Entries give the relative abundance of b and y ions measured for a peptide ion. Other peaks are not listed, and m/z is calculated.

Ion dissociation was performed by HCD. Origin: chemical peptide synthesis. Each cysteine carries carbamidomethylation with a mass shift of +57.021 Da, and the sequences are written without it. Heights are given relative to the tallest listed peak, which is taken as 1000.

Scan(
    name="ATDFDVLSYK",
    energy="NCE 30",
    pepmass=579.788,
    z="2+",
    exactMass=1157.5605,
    peaks=[(1087.531, 90, "y9"), (986.483, 1000, "y8"), (871.456, 540, "y7"), (724.388, 480, "y6"), (649.283, 20, "b6"), (609.361, 220, "y5"), (550.214, 20, "b5"), (544.269, 30, "y9 2+"), (510.292, 250, "y4"), (436.232, 20, "y7 2+"), (435.187, 10, "b4"), (397.208, 380, "y3"), (310.176, 140, "y2"), (305.184, 30, "y5 2+"), (288.119, 160, "b3"), (173.092, 440, "b2"), (147.113, 110, "y1")]
)

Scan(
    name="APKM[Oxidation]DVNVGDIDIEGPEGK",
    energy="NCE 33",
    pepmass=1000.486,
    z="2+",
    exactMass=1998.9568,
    peaks=[(1556.744, 97, "y15"), (1513.720, 65, "b14"), (1441.717, 129, "y14"), (1384.678, 65, "b13"), (1342.649, 355, "y13"), (1271.594, 161, "b12"), (1228.606, 226, "y12"), (1129.537, 645, "y11"), (1072.516, 97, "y10"), (1043.483, 32, "b10"), (964.967, 258, "y18 2+"), (957.489, 194, "y9"), (916.441, 226, "y17 2+"), (871.434, 161, "b8"), (844.405, 226, "y8"), (772.366, 129, "b7"), (729.378, 355, "y7"), (658.323, 194, "b6"), (616.294, 452, "y6"), (559.254, 129, "b5"), (487.251, 1000, "y5"), (444.228, 65, "b4"), (430.230, 323, "y4"), (297.192, 226, "b3"), (204.134, 258, "y2"), (169.097, 194, "b2")]
)

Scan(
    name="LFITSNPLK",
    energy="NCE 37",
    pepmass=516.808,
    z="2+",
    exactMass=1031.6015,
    peaks=[(919.525, 160, "y8"), (772.456, 820, "y7"), (659.372, 800, "y6"), (558.325, 260, "y5"), (471.293, 130, "y4"), (357.250, 1000, "y3"), (261.160, 600, "b2"), (260.197, 80, "y2"), (147.113, 160, "y1")]
)

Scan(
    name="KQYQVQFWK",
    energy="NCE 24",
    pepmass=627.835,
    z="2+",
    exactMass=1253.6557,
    peaks=[(1126.568, 740, "y8"), (1108.557, 260, "b8"), (998.509, 1000, "y7"), (922.478, 360, "b7"), (835.446, 200, "y6"), (775.410, 200, "b6"), (707.388, 220, "y5"), (647.351, 180, "b5"), (608.319, 300, "y4"), (563.788, 200, "y8 2+"), (554.782, 320, "b8 2+"), (548.283, 60, "b4"), (480.261, 280, "y3"), (461.743, 40, "b7 2+"), (420.224, 100, "b3"), (388.208, 40, "b6 2+"), (333.192, 400, "y2"), (257.161, 180, "b2"), (147.113, 360, "y1")]
)

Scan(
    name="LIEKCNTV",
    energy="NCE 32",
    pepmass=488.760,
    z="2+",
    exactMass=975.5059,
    peaks=[(863.429, 460, "y7"), (758.387, 180, "b6"), (750.345, 1000, "y6"), (621.302, 330, "y5"), (493.208, 180, "y4"), (430.221, 60, "b7 2+"), (227.175, 620, "b2"), (219.134, 210, "y2"), (118.086, 430, "y1")]
)